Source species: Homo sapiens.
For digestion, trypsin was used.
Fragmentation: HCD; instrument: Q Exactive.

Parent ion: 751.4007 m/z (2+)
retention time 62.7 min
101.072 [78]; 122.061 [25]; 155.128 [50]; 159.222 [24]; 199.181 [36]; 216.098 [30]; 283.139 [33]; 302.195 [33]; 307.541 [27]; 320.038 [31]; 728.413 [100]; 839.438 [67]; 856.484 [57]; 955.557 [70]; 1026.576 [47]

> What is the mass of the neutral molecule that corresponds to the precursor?
A neutral mass of 1500.787 Da follows from (m/z − 1.00728) × 2.

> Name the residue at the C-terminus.
The residue is lysine (K).

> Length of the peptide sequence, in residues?
A total of 13 residues.

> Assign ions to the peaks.
Q immonium at 101.072 | y1+ at 155.128 | int SQ at 216.098 | y2+ at 302.195 | y6+ at 728.413 | y7-NH3+ at 839.438 | y7+ at 856.484 | y8+ at 955.557 | y9+ at 1026.576

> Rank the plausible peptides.
LSQM[+15.9949]AVQGLQQFK[+8.0142]
Reliability: secure, 99%

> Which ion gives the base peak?
The identity of the m/z 728.413 peak is y6+: the last 6 residues (GLQQFK), charge 1+.